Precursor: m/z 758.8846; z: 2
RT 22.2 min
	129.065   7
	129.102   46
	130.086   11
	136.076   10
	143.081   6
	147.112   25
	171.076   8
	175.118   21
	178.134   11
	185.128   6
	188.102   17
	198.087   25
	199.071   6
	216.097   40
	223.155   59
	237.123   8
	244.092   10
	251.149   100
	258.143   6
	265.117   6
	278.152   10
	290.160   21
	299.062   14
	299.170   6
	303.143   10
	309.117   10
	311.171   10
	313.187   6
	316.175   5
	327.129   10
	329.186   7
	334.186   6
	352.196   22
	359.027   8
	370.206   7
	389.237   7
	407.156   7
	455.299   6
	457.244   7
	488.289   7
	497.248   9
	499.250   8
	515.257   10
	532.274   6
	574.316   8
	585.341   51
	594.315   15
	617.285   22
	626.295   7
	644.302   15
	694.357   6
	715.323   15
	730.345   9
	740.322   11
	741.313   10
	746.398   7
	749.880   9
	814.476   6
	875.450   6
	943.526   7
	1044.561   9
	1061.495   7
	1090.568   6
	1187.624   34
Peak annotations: y(1) = 147.112, y(2) = 278.152, y(4) = 488.289, y(5) = 585.341, y(7) = 814.476, y(8) = 943.526, b(2) = 216.097, y(1)-H2O = 129.102, y(1)-NH3 = 130.086, b(2)-H2O = 198.087, b(2)-NH3 = 199.071, b(3)-NH3 = 327.129, a(2) = 188.102, prec-H2O++ = 749.880
Putative IDs:
1. QSQETETKPPIMK (very high)
Mods: none; Precursor error: -3.7 ppm; Intensity explained: 30%
Probably mixed in: NTLPSKETIQQEK, charge 2, m/z 758.40; its peaks: y(4) = 532.274, y(6) = 746.398, y(7) = 875.450, y(9) = 1090.568, y(10) = 1187.624

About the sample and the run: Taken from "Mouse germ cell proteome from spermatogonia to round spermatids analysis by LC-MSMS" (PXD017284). Sample origin: Mus musculus. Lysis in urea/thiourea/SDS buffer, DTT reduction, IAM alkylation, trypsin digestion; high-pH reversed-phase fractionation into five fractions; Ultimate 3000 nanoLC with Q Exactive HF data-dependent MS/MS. Experimental condition: material: male germ cells; fraction: fraction 1. For digestion, trypsin was used. Peptides were fragmented with HCD and the spectra were recorded on Q Exactive HF.